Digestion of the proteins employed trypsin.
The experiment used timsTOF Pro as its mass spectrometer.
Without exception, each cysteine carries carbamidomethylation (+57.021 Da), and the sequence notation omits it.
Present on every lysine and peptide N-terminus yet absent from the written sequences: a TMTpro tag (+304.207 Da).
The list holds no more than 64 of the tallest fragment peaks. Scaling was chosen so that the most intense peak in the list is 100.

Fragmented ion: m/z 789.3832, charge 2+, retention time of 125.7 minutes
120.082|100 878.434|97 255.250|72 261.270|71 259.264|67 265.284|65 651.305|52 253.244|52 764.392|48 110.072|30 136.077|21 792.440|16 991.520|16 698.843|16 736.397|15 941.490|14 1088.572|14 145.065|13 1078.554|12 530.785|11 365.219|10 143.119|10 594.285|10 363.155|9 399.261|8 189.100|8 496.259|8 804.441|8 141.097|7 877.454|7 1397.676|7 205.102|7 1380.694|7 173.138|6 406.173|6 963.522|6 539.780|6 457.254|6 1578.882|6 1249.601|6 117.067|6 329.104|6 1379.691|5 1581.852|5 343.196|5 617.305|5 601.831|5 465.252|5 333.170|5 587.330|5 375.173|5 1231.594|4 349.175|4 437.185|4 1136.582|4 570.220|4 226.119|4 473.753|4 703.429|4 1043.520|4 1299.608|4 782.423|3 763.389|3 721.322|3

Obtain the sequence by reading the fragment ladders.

Precursor m/z 789.3832, charge 2+, neutral mass 1576.752 Da.

Start at 1.007 (a proton) and follow the b series from the N-terminus:
b1 465.252: +464.245 = C(+57.02) with the terminal +304.21
b2 594.285: +129.033 = E
b3 651.305: +57.020 = G
b4 764.392: +113.087 = L/I
b5 878.434: +114.042 = N
b6 991.520: +113.086 = L/I
b7 1078.554: +87.034 = S
b9 1249.601: +171.047 = a gap that could be G + N
Going from the last b ion to the whole peptide (MH+ minus water): 310.15 = a gap that could be F + Y

The steps fix CEGLNLS[gap 171.047][gap 310.15], where a mass stands for residues that they leave open. Any L could be I.

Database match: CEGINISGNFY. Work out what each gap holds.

171.047: GN, 171.064 by calculation
310.15: FY, 310.132 by calculation
Whole peptide: calculated 1576.752 Da, measured 1576.752.

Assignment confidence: very high
Identified fragments: F immonium (120.082), Y immonium (136.077), SGNF internal (406.173), b1 (465.252), y5-NH3 (570.220), b2 (594.285), b3 (651.305), a4 (736.397), b4 (764.392), b5 (878.434), a6 (963.522), b6 (991.520), b7 (1078.554), b9-H2O (1231.594), b9 (1249.601)